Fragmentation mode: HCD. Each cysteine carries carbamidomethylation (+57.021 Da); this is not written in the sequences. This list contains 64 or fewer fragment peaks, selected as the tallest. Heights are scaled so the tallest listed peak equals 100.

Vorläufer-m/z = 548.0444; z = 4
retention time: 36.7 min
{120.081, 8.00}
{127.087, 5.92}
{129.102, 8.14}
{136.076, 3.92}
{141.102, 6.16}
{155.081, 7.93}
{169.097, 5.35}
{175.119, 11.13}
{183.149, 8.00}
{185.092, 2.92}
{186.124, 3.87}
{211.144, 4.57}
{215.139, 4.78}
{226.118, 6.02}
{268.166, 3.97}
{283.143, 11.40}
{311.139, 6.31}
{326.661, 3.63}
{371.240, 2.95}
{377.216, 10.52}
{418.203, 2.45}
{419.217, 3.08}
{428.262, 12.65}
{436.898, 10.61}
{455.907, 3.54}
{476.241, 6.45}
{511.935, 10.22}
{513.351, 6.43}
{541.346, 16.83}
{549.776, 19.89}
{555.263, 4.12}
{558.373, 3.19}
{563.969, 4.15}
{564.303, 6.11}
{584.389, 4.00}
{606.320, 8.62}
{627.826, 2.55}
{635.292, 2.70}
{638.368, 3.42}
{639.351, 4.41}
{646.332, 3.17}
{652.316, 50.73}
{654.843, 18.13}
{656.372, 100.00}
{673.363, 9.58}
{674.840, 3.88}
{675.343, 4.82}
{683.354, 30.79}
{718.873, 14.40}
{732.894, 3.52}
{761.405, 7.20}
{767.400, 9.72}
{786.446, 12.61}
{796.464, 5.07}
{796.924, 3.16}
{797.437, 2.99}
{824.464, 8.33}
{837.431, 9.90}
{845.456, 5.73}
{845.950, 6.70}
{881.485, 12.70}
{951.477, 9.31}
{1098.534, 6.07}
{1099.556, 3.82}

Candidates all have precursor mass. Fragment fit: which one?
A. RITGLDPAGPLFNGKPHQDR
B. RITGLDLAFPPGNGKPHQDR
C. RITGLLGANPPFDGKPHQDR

Answer: A
Matched b and y ion counts: 27 for A, 17 for B and 11 for C.

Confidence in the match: high, 99%
Peak identities:
656.37,b6
652.32,y5
683.35,y12 2+
549.78,y9 2+
654.84,y11 2+
541.35,b5
718.87,y13 2+
881.49,b9
428.26,b4
175.12,y1
436.90,y11 3+
377.22,b7 2+
511.94,y14 3+
837.43,y7
767.40,y14 2+
951.48,y8
606.32,y10 2+
824.46,b8
120.08,immonium F
183.15,int(PL-CO)
155.08,int(GP)
476.24,y8 2+
513.35,a5
141.10,int(PA-CO)
1098.53,y9
226.12,int(PAG)
127.09,b2-NH3 2+
169.10,int(PA)
796.46,a8
675.34,y12-NH3 2+ isotope
215.14,int(IT)
211.14,int(PL)
639.35,b6-NH3
555.26,y4
268.17,int(GPL)
674.84,y12-NH3 2+
186.12,b3 2+
326.66,y5 2+
455.91,y12 3+
638.37,b6-H2O
646.33,y11-NH3 2+
419.22,y7 2+
371.24,b3
635.29,y5-NH3
418.20,y3